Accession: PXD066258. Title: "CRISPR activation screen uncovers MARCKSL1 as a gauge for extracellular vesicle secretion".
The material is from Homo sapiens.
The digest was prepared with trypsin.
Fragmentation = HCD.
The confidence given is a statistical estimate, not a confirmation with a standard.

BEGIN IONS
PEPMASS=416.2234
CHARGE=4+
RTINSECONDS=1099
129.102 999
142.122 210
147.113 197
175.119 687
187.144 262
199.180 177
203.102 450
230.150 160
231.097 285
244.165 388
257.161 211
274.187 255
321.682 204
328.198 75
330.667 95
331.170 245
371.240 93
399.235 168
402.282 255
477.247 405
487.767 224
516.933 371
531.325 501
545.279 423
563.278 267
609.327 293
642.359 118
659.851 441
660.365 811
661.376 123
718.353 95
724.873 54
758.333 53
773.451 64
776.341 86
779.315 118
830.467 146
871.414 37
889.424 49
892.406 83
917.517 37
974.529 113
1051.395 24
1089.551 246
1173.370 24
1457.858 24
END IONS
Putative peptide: LTETKDGSGLEEKVR (0.99)
Mods: none; Formula: C69H120N20O27; Theoretical neutral mass: 1660.8632 Da; Precursor error: +0.8 ppm; Explained intensity: 62%; Bond coverage: 12 of 14; From protein: Nuclear autoantigenic sperm protein (NASP, P49321); Location: 401-415; Precursor neutral mass: 1660.864 Da; Residues the ladder does not order: T2-E3, G7-S8
Matched peaks: 175.12 (y1); 187.14 (a2); 203.10 (internal TE-CO); 230.15 (internal TK); 231.10 (internal TE); 257.16 (y2-NH3); 274.19 (y2); 321.68 (y5-H2O 2+); 402.28 (y3); 487.77 (y9 2+); 516.93 (y14 3+); 531.33 (y4); 545.28 (y10 2+); 609.33 (y11 2+); 642.36 (y5-H2O); 659.85 (y12 2+); 660.37 (y5); 773.45 (y6); 830.47 (y7); 871.41 (b9-H2O); 889.42 (b9); 974.53 (y9); 1089.55 (y10)